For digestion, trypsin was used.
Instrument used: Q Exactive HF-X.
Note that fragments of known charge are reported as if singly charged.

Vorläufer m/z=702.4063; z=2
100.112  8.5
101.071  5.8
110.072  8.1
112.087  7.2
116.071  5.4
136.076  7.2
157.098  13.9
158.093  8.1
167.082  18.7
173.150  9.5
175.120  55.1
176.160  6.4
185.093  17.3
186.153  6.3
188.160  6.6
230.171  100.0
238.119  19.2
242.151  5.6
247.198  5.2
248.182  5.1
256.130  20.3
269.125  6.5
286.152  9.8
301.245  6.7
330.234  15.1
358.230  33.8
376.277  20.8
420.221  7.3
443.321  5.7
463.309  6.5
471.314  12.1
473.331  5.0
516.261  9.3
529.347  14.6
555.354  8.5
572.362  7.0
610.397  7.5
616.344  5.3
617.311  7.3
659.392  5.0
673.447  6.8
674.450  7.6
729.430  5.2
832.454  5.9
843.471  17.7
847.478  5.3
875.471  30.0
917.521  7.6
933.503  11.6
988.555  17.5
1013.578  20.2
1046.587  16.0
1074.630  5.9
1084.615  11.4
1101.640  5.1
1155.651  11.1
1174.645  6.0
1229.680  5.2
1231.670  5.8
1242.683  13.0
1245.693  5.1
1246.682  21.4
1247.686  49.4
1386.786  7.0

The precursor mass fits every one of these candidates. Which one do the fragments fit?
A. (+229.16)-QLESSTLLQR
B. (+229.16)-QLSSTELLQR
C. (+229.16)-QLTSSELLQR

Option C, (+229.16)-QLTSSELLQR. Matching the b and y ions to the spectrum gives 10 for A, 10 for B and 12 for C.

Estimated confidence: 99%
Interpreted peaks: 101.07 Imm-Q, 112.09 Imm-R-NH3, 158.09 y1-NH3, 175.12 y1, 230.17 cleaved tag, 286.15 y2-NH3, 330.23 a1, 358.23 b1, 443.32 a2, 471.31 b2, 529.35 y4, 572.36 b3, 659.39 b4, 832.45 y7, 847.48 a6, 875.47 b6, 933.50 y8, 988.56 b7, 1046.59 y9, 1084.62 b8-NH3, 1101.64 b8